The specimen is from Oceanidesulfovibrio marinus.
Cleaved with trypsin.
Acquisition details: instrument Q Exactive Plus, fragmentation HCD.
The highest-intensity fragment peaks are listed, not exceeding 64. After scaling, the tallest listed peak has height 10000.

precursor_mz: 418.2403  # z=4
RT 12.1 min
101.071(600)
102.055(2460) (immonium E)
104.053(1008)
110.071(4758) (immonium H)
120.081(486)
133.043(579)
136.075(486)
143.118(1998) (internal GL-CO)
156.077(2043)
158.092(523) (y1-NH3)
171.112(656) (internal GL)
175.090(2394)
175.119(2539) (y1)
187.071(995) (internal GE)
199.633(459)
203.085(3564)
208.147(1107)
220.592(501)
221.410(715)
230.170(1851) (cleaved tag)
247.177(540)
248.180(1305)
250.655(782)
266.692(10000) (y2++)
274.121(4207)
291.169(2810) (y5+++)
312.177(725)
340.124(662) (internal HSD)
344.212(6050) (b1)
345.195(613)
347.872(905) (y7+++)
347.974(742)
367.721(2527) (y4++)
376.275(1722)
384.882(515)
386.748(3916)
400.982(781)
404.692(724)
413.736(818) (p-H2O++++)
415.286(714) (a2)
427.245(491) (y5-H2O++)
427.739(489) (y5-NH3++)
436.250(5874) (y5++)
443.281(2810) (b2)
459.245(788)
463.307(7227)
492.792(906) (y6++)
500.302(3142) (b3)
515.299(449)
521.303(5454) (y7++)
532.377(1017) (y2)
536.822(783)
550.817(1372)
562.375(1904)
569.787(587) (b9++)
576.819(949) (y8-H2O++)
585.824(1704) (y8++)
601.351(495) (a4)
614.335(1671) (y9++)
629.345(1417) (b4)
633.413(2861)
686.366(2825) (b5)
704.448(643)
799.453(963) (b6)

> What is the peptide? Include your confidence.
[TMT6plex]-NVGEGLHSDK[TMT6plex]R
Match confidence: 99%